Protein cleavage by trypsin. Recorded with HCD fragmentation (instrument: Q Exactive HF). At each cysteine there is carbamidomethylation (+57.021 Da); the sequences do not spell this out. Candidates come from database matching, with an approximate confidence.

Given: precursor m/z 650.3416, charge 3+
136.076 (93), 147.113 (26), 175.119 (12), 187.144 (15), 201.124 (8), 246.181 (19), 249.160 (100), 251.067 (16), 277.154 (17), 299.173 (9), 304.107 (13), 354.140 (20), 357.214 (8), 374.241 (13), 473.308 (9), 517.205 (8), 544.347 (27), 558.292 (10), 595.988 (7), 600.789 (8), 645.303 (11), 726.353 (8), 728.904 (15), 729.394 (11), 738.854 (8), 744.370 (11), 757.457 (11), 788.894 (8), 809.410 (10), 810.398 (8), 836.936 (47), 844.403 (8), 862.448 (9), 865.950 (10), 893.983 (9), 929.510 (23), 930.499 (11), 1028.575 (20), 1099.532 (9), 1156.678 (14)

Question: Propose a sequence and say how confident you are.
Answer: YISEHYKVGDNVAVQVK, probability 0.99

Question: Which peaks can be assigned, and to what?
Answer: 249.160 is a2, 136.076 is imm(Y), 836.936 is y15++, 544.347 is y5, 147.113 is y1, 929.510 is y9, 354.140 is int. SEH, 1028.575 is y10, 246.181 is y2, 277.154 is b2, 728.904 is y13++, 1156.678 is y11, 374.241 is y3, 645.303 is b11-NH3++, 757.457 is y7, 558.292 is y15+++, 299.173 is int. AVQ, 473.308 is y4, 738.854 is b13++, 517.205 is int. SEHY, 201.124 is int. IS, 357.214 is y3-NH3, 595.988 is y16+++